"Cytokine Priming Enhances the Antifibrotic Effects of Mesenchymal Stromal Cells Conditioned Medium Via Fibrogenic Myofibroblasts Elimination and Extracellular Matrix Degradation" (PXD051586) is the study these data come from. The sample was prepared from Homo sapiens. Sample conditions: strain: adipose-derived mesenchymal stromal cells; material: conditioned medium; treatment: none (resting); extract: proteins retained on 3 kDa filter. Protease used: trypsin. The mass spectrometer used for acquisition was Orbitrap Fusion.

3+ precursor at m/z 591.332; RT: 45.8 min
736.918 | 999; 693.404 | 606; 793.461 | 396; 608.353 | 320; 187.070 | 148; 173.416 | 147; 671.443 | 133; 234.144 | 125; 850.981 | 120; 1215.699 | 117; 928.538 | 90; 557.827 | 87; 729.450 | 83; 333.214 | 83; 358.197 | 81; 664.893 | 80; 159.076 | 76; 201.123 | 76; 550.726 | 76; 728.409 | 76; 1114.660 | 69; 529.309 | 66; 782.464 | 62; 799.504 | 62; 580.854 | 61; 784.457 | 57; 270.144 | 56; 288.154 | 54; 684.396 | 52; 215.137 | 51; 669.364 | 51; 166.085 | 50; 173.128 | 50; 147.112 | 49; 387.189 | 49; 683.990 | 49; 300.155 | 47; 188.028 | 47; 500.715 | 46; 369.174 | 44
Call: ADLSGITK[+58.0055]EQPLKVSK
Probability: 75%
Explained peaks:
147.11: y(1)
159.08: a(2)
173.13: internal LS-CO
187.07: b(2)
201.12: internal LS
215.14: internal IT
234.14: y(2)
270.14: internal TK[+58.0055]-H2O
288.15: internal TK[+58.0055]
300.16: b(3)
333.21: y(3)
369.17: b(4)-H2O
387.19: b(4)
529.31: y(14) 3+
557.83: y(9) 2+
608.35: y(10) 2+
664.89: y(11) 2+
671.44: y(6)
684.40: y(12)-H2O 2+
693.40: y(12) 2+
728.41: y(13)-NH3 2+
736.92: y(13) 2+
782.46: y(7)-NH3
784.46: y(14)-H2O 2+
793.46: y(14) 2+
799.50: y(7)
850.98: y(15) 2+
928.54: y(8)
1114.66: y(9)
1215.70: y(10)